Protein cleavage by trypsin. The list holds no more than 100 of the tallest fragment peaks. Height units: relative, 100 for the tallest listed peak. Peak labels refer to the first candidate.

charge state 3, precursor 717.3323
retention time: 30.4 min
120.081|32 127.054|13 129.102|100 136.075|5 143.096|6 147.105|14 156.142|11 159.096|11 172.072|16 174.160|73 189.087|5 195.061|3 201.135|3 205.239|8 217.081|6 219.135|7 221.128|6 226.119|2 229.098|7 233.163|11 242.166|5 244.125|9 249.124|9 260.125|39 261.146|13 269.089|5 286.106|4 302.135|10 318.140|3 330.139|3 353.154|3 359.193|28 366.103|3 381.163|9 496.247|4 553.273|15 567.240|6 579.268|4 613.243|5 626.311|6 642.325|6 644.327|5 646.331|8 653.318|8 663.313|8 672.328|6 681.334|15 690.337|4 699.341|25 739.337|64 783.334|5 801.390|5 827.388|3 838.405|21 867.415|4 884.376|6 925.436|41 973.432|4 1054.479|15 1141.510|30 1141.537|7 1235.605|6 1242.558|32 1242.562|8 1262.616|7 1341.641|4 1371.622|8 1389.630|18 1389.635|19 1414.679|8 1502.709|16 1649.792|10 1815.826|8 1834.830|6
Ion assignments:
359.193	y3
496.247	y4
553.273	y5
739.337	y7
838.405	y8
925.436	y9
1054.479	y10
1141.510	y11
1242.558	y12
1389.630	y13
1502.709	y14
1649.792	y15
172.072	b2
129.102	y1-18
1371.622	y13-18
269.089	b3-17
330.139	int(NNT)
120.081	imm. F
Potential peptides:
1. GNNNTFLFTSESVGEGHPDK	99%
Modifications: none | Formula: C92H136N26O34 | Calculated monoisotopic mass: 2148.9712 Da | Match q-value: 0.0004 | Measured neutral mass: 2148.975 Da